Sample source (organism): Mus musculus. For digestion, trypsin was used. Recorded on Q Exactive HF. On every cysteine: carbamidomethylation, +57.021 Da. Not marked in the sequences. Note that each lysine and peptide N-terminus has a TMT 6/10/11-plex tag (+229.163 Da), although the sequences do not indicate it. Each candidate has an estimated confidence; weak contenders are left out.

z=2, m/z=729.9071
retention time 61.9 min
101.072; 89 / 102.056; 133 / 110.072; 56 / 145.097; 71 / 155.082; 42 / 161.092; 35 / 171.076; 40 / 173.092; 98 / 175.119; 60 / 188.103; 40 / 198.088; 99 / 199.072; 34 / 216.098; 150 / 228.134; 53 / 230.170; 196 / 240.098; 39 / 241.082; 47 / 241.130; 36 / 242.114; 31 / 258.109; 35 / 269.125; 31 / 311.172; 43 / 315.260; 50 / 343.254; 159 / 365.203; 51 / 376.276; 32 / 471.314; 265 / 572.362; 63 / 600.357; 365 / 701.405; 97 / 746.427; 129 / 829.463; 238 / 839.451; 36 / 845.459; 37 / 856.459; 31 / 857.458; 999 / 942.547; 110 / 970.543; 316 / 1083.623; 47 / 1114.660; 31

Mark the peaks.
161.092: y2
343.254: b1
471.314: b2
600.357: b3
857.458: b5
970.543: b6
1083.623: b7
839.451: b5-H2O
315.260: a1
572.362: a3
829.463: a5
942.547: a6
145.097: internal-TA-CO
155.082: internal-TA-H2O
173.092: internal-TA
188.103: internal-NT-CO
198.088: internal-NT-H2O
216.098: internal-NT
228.134: internal-LN
240.098: internal-QE-H2O
258.109: internal-QE
101.072: imm. Q
102.056: imm. E
230.170: cleaved tag

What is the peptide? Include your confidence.
LQEEQLLNTAA
Chance of being right: 0.99
Not ruled out: none found

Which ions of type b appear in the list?
b1, b2, b3, b5, b6 and b7.

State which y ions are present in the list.
y2.